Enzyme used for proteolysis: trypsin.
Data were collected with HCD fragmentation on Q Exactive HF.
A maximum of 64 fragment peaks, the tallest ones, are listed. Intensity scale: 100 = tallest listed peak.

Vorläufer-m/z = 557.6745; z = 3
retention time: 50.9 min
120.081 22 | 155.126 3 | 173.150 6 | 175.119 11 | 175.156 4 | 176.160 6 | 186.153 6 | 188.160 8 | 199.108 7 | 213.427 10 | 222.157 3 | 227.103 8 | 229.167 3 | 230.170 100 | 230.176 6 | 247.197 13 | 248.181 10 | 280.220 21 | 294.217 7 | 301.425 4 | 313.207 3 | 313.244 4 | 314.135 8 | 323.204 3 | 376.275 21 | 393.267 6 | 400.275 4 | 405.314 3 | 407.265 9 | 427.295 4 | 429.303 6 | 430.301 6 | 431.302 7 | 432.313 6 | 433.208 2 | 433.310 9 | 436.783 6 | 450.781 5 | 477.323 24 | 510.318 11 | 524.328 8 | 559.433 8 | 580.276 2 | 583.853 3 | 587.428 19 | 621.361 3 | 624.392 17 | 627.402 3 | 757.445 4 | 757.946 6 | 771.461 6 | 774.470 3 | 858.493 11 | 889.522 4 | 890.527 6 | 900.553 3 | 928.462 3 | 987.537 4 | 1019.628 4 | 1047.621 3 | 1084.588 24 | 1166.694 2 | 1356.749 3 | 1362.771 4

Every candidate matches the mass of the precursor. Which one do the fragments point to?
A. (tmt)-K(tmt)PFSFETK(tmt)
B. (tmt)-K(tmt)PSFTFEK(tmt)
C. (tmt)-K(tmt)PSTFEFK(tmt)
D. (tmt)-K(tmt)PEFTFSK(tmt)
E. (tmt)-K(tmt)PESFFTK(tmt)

E, which is (tmt)-K(tmt)PESFFTK(tmt).

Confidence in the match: 99%
Annotated peaks:
* 376.275 = y1 +K(tmt)
* 477.323 = y2 +T
* 624.392 = y3 +F
* 771.461 = y4 +F
* 858.493 = y5 +S
* 987.537 = y6 +E
* 1084.588 = y7 +P
* 587.428 = b1 +(tmt)-K(tmt)
* 294.217 = b1++
* 407.265 = b3++ +PE
* 900.553 = b4 +S
* 450.781 = b4++
* 1047.621 = b5 +F
* 559.433 = a1
* 1019.628 = a5
* 314.135 = internal PES
* 120.081 = imm(F)
* 230.170 = intact tag